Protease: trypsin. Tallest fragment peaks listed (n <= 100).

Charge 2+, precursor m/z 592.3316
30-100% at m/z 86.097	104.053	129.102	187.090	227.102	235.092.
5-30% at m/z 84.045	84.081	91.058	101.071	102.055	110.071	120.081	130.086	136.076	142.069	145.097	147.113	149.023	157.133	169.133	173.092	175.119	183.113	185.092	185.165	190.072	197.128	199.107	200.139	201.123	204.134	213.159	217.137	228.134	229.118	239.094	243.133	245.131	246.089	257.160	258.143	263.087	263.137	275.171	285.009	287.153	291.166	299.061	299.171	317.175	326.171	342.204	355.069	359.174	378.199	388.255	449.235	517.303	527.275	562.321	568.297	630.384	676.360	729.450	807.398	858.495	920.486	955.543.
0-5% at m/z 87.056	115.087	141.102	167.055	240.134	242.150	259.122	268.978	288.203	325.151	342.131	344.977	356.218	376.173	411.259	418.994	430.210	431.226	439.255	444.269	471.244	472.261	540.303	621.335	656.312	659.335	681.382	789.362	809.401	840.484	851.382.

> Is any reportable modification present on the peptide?
None to report.

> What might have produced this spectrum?
1. IDPEVLEIQK (prob. 99%)

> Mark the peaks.
ion	m/z
L/I immonium	86.097
y1-H2O	129.102
K-NH3 immonium	84.081
y1	147.113
y8	955.543
b3	326.171
y6	729.450
a2	201.123
y5	630.384
int. PEVLE	568.297
y1-NH3	130.086
y7	858.495
b2	229.118
y2-NH3	258.143
y3	388.255
Q immonium	101.071
E-H2O immonium	84.045
y2	275.171
y4	517.303
E immonium	102.055
y9-NH3 2+	527.275
y2-H2O	257.160
int. EVL	342.204
int. DPE	342.131
int. PEVL	439.255
int. EVLE	471.244
int. PEVLEI	681.382
int. LEI	356.218
y7-H2O	840.484
Another precursor seems to contribute: MMLMNIASSGK [z=2] - y2 204.134, b2 263.087, y3 291.166, b3 376.173, y4 378.199, y5 449.235, y6 562.321, y7 676.360, y8 807.398, y9 920.486